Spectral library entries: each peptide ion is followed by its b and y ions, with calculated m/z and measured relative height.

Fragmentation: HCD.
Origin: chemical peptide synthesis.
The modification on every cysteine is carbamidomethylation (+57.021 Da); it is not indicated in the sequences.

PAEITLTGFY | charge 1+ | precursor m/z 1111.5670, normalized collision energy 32
930.493, 2 (b9); 783.425, 5 (b8); 726.403, 6 (b7); 701.350, 2 (y6); 625.356, 11 (b6)
600.303, 2 (y5); 512.271, 34 (b5); 487.219, 4 (y4); 411.224, 43 (b4); 386.171, 1 (y3)
329.150, 4 (y2); 298.140, 100 (b3); 182.081, 1 (y1); 169.097, 19 (b2)

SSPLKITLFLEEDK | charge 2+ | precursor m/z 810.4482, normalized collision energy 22
1473.784, 2 (b13); 1358.757, 2 (b12); 1235.688, 7 (y10); 1229.714, 2 (b11); 1107.593, 29 (y9)
1100.671, 7 (b10); 994.509, 22 (y8); 987.587, 2 (b9); 893.461, 7 (y7); 840.519, 8 (b8)
780.377, 15 (y6); 766.932, 1 (y13 2+); 737.395, 2 (b13 2+); 727.435, 6 (b7); 723.416, 100 (y12 2+)
633.309, 5 (y5); 626.387, 16 (b6); 618.348, 2 (y10 2+); 520.225, 8 (y4); 513.303, 8 (b5)
391.182, 5 (y3); 385.208, 9 (b4); 272.124, 2 (b3); 262.140, 10 (y2); 147.113, 7 (y1)

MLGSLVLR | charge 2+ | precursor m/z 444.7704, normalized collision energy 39
757.493, 34 (y7); 644.409, 100 (y6); 587.388, 10 (y5); 500.355, 8 (y4); 387.271, 11 (y3)
302.153, 3 (b3); 288.203, 8 (y2); 245.132, 6 (b2); 175.119, 36 (y1)

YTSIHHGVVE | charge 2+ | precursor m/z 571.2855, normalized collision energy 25
994.510, 10 (b9); 978.500, 11 (y9); 895.442, 45 (b8); 877.453, 48 (y8); 796.374, 5 (b7)
790.421, 6 (y7); 739.352, 5 (b6); 677.337, 13 (y6); 602.293, 5 (b5); 540.278, 9 (y5)
497.759, 100 (b9 2+); 489.754, 18 (y9 2+); 448.225, 54 (b8 2+); 439.230, 17 (y8 2+); 403.219, 2 (y4)
398.690, 5 (b7 2+); 352.150, 2 (b3); 265.118, 24 (b2); 247.129, 45 (y2); 148.060, 18 (y1)

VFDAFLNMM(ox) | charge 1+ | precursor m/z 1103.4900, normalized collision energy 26
938.444, 41 (b8); 807.404, 27 (b7); 693.361, 31 (b6); 671.289, 15 (y5); 580.277, 36 (b5)
524.221, 36 (y4); 433.208, 100 (b4); 411.137, 40 (y3); 297.094, 28 (y2); 166.053, 15 (y1)

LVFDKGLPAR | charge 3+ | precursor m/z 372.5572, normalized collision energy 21
756.436, 3 (y7); 660.372, 2 (b6); 641.409, 4 (y6); 513.314, 15 (y5); 501.790, 30 (y9 2+)
456.293, 2 (y4); 452.256, 100 (y8 2+); 378.722, 8 (y7 2+); 343.209, 17 (y3); 321.208, 11 (y6 2+)
246.156, 1 (y2); 213.160, 11 (b2); 175.119, 1 (y1); 172.108, 5 (y3 2+)